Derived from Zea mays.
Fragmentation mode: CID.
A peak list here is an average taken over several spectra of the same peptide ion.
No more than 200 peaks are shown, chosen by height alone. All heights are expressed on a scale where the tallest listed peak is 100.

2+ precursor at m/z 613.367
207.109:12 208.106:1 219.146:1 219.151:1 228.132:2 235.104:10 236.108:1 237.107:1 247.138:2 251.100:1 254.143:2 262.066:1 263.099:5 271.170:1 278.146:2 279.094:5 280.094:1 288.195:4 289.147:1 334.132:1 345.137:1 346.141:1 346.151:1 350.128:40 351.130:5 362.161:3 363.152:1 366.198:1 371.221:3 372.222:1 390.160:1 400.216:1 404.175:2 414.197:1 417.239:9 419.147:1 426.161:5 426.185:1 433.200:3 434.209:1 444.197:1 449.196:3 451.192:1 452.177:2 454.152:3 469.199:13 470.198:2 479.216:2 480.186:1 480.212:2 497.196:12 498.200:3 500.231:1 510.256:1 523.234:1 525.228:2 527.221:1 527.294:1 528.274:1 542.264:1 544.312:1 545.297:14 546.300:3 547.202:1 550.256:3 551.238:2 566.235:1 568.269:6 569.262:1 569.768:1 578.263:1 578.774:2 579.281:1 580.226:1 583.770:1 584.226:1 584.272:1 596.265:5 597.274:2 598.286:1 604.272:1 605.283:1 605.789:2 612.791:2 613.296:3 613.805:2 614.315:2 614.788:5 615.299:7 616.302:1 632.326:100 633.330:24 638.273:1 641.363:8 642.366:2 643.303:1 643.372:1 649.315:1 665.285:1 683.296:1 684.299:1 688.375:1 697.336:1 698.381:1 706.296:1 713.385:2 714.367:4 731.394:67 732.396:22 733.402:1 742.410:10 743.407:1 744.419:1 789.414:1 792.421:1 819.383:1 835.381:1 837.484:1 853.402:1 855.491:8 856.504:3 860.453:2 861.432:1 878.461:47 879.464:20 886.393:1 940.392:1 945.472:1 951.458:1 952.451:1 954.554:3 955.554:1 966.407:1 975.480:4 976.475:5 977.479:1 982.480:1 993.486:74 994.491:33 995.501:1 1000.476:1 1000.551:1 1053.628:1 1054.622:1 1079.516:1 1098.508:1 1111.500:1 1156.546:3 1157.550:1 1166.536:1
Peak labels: 254.143 [b3-H2O]; 371.221 [b4]; 372.222 [b4 isotope]; 414.197 [y4-NH3]; 544.312 [y5]; 641.363 [y6]; 642.366 [y6 isotope]; 643.372 [y6 2nd isotope]; 742.410 [y7]; 743.407 [y7 isotope]; 744.419 [y7 2nd isotope]; 837.484 [y8-H2O]; 855.491 [y8]; 856.504 [y8 isotope]; 954.554 [y9]; 955.554 [y9 isotope]; 1053.628 [y10]; 1054.622 [y10 isotope]
Leading candidate: ATVVLTPINAAR, probability 0.90
Theoretical neutral mass: 1224.7190 Da
Residues whose order the peaks leave open: A1-T2, I8-R12